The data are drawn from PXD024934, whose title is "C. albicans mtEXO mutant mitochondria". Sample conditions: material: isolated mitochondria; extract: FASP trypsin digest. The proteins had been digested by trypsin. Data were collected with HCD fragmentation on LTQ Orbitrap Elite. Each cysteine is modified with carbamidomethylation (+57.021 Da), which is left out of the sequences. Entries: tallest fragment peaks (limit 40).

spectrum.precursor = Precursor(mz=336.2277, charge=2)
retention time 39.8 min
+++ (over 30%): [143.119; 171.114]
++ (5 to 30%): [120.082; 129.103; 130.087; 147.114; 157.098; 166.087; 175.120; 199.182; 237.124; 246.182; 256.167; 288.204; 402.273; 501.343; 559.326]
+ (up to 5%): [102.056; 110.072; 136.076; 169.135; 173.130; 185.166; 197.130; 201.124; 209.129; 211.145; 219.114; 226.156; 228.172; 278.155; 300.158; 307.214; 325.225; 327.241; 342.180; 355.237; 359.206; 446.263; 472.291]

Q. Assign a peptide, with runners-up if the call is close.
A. GLVGVVK
Estimated confidence: 98%

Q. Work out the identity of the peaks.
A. y1-H2O at 129.103, y1-NH3 at 130.087, a2 at 143.119, y1 at 147.114, int(VG) at 157.098, b2 at 171.114, y2-H2O at 228.172, y2 at 246.182, int(VGV) at 256.167, y3-H2O at 327.241, int(VGVV) at 355.237, y4 at 402.273, y5 at 501.343

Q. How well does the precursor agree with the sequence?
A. Error +4.6 ppm vs. calculated m/z 336.2262.

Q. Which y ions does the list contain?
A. y1, y2, y4 and y5.

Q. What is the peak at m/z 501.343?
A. m/z 501.343 is labelled y5, which refers to the last 5 residues (VGVVK), charge 1+.